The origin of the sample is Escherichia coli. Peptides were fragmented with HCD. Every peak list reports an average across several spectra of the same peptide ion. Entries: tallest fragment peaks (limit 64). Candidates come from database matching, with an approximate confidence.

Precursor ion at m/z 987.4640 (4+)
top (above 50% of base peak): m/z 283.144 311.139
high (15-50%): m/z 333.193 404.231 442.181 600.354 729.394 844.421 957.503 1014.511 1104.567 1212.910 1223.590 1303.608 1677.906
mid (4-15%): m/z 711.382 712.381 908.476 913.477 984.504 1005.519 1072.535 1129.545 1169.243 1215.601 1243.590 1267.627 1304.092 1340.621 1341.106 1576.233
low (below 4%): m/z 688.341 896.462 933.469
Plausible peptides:
- YFMLN(deam)KPQGYVC(cam)STDDPDHPTVLYFLDEPVAWK: 85%
- YFMLNKPQ(deam)GYVC(cam)STDDPDHPTVLYFLDEPVAWK: 5%
Molecular formula: C183H260N40O54S2; Cleavages seen: 12 of 32; From protein: Ribosomal small subunit pseudouridine synthase A (rsuA, P0AA43); Residues: 62-94
Interpreted peaks (top candidate):
283.14  a(2)
311.14  b(2)
333.19  y(2)
404.23  y(3)
442.18  b(3)
600.35  y(5)
711.38  y(6)-H2O
712.38  y(6)-NH3
729.39  y(6)
844.42  y(7)
957.50  y(8)
1104.57  y(9)
1169.24  y(30)³⁺
1212.91  y(31)³⁺
1215.60  a(10)
1243.59  b(10)
1267.63  y(10)
1340.62  b(23)²⁺
1341.11  b(23)²⁺ iso1
1677.91  y(14)